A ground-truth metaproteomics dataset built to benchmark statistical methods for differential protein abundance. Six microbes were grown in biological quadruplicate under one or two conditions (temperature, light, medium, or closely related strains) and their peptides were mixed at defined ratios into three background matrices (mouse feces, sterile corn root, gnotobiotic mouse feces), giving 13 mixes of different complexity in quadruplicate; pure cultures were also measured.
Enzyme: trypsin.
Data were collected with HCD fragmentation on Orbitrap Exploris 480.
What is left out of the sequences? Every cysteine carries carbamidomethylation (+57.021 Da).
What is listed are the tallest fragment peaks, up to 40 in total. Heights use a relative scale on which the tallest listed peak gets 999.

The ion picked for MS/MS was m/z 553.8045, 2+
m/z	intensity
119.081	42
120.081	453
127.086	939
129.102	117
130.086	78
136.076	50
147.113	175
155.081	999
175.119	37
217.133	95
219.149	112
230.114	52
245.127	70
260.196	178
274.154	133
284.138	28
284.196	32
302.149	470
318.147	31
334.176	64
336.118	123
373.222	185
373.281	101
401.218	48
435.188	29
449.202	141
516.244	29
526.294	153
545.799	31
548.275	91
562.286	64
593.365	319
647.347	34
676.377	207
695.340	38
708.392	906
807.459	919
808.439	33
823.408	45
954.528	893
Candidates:
1. IGIM(+15.99)PGSIFR [strong]
Mods: oxidation on M4; Precursor error: -0.9 ppm; Share of listed intensity explained: 9%; Bonds covered: 3 of 9; Precursor neutral mass: 1105.594 Da
Interpreted peaks: [(175.119, "y1"), (676.377, "y6"), (823.408, "y7"), (284.196, "b3"), (120.081, "imm F")]